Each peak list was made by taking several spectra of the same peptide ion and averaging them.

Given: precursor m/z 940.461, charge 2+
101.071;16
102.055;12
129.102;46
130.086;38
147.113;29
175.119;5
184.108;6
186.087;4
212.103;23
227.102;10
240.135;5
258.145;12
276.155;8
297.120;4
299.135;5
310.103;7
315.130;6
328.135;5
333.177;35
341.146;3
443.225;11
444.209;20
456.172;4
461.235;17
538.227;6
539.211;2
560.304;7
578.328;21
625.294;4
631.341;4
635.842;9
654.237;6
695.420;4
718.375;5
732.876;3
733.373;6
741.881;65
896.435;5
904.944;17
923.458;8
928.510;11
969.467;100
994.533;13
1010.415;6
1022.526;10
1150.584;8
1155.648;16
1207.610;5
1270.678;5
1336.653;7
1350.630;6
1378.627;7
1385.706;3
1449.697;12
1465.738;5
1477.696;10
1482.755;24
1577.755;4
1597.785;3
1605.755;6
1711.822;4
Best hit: APNDPDDARPLSAVQGEK (99%)
Modified residues: none; Calculated monoisotopic mass: 1878.9072 Da; Bonds covered: 15 of 17; Source protein: Aconitate hydratase B (acnB, P36683); Protein positions: 684-701; Taxon: Escherichia coli
Ions assigned: immonium Q = 101.071, immonium E = 102.055, y1-H2O = 129.102, y1-NH3 = 130.086, y1 = 147.113, int PN-CO = 184.108, int QG = 186.087, int PN = 212.103, y2-H2O = 258.145, y2 = 276.155, int QGE-H2O = 297.120, int QGE = 315.130, y3 = 333.177, y4-H2O = 443.225, y4-NH3 = 444.209, y4 = 461.235, int PNDPD = 539.211, y5 = 560.304, y11++ = 578.328, b12++ = 625.294, y6 = 631.341, y12++ = 635.842, int PNDPDD = 654.237, y7 = 718.375, y14-H2O++ = 732.876, y14-NH3++ = 733.373, y14++ = 741.881, y17-NH3++ = 896.435, y17++ = 904.944, y9 = 928.510, y11 = 1155.648, y12 = 1270.678, y13 = 1385.706, y14-NH3 = 1465.738, y14 = 1482.755, y15 = 1597.785, y16 = 1711.822

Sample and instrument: organism=Escherichia coli. Precursors were fragmented using HCD.